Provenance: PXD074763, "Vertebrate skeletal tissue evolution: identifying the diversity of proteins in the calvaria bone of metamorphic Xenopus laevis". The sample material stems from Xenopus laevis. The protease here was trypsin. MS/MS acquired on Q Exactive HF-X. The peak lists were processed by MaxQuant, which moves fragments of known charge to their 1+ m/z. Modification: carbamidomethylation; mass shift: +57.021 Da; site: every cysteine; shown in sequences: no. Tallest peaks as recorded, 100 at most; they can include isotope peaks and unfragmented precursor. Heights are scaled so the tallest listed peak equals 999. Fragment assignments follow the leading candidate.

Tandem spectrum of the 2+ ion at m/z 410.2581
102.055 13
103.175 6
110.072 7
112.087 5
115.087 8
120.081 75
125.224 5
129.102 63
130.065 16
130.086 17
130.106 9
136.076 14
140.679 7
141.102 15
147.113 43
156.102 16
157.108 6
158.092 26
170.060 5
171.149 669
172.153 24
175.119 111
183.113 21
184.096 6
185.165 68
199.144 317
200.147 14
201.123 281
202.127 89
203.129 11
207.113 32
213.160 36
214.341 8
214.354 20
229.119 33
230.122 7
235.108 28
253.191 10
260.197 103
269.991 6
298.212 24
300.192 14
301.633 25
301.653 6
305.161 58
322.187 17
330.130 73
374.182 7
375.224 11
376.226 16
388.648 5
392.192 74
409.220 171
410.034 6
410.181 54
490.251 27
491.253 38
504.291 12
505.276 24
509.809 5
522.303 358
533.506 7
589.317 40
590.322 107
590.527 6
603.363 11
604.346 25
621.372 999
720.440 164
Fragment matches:
y1	175.119
y2	322.187
y4	522.303
y5	621.372
y6	720.440
b2	199.144
b3	298.212
y1-18	157.108
y1-17	158.092
y2-17	305.161
y3-17	392.192
y4-18	504.291
y4-17	505.276
y5-18	603.363
y5-17	604.346
a2	171.149
internal LS-18	183.113
internal VL-28	185.165
internal LS	201.123
internal SF-28	207.113
internal VL	213.160
internal SF	235.108
internal VLS	300.192
immonium R-17	112.087
immonium F	120.081
a2 isotope	172.153
b2 isotope	200.147
internal LS isotope	202.127
internal LS 2nd isotope	203.129
Assignment: VVVLSFR - very likely, 95%
Theoretical neutral mass: 818.5014 Da
Matched intensity: 78%
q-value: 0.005
Measured neutral mass: 818.502 Da
Residues whose order the peaks leave open: L4-S5